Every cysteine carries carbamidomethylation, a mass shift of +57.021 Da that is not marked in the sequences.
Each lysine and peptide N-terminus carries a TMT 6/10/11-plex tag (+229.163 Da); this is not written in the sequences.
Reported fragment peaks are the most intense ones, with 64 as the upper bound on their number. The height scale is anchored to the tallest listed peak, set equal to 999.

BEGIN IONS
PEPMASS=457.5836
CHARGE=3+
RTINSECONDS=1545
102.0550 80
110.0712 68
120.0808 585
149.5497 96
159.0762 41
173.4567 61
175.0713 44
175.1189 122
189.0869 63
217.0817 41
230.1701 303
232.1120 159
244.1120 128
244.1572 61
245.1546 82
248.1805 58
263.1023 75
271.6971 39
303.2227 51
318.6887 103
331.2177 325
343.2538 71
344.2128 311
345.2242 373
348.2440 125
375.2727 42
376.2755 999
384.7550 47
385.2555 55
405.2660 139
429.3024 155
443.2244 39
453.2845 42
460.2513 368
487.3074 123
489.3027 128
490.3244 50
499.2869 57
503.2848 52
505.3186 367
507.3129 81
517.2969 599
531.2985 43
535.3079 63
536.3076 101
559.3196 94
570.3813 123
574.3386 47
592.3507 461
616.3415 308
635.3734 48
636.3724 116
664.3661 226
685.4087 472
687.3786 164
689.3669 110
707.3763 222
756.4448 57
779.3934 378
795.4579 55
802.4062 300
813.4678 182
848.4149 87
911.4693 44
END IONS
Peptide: TWFDSEK - 0.99
Modifications: only the fixed ones
Chemical formula: C58[13C]8H97N11[15N]2O18
Monoisotopic mass: 1369.7284 Da
Precursor mass error: +0.4 ppm
Matched intensity: 52%
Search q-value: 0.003
From protein: Fibrous sheath-interacting protein 2 (FSIP2, Q5CZC0)
Protein positions: 1222-1228
Measured neutral mass: 1369.729 Da
Order not shown by the fragments: none
Annotated peaks: y1 = 376.2755, y2 = 505.3186, y3 = 592.3507, y4 = 707.3763, b1 = 331.2177, b2 = 517.2969, b3 = 664.3661, b4 = 779.3934, y2-H2O = 487.3074, y2-H2O++ = 244.1572, y3-H2O = 574.3386, y4-H2O = 689.3669, b2-H2O = 499.2869, b5-H2O = 848.4149, a1 = 303.2227, a2 = 489.3027, a3 = 636.3724, SE-CO internal = 189.0869, SE internal = 217.0817, FD internal = 263.1023, imm(E) = 102.0550, imm(F) = 120.0808, whole tag = 230.1701

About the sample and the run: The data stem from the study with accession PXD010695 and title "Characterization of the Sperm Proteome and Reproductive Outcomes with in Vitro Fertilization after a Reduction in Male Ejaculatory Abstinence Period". Source organism: Homo sapiens. The sample: material: sperm from semen; clinical group: normal. Protein digestion was performed with trypsin. MS/MS on Orbitrap Fusion, fragmentation by HCD.